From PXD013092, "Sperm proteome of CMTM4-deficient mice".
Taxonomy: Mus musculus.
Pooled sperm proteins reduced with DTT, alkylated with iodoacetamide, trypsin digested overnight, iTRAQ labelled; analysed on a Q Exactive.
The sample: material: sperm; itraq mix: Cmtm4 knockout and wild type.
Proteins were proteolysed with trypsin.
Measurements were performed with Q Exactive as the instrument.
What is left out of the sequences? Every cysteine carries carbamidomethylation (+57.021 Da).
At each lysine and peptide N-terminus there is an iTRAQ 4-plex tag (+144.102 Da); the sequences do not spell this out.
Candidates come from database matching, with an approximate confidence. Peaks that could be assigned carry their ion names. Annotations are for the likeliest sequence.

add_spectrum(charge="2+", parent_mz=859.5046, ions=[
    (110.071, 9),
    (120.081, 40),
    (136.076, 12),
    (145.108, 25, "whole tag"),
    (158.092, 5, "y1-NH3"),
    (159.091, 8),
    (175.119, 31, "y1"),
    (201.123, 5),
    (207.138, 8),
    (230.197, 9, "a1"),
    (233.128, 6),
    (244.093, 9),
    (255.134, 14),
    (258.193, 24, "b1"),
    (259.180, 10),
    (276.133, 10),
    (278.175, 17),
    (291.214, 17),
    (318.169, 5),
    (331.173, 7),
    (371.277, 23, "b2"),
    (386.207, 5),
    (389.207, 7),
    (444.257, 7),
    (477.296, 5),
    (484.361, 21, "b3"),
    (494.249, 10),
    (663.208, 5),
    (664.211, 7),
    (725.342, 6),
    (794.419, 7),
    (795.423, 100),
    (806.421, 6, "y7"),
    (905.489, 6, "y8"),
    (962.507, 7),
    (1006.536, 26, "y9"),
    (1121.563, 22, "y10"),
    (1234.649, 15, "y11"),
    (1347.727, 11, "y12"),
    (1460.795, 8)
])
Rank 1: LLLLDTVTMQVTAR
Est. probability: 99%
PTMs: only the fixed ones
Elemental formula: C73[13C]3H136N19[15N]O22S
Calculated mass: 1716.9930 Da
Precursor mass error: +1.0 ppm
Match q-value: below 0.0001
Source protein: Coatomer subunit gamma-1 (Copg1, Q9QZE5)
Location: 846-859
Organism: Mus musculus
Observed mass: 1716.995 Da
Residues whose order the peaks leave open: T8-A13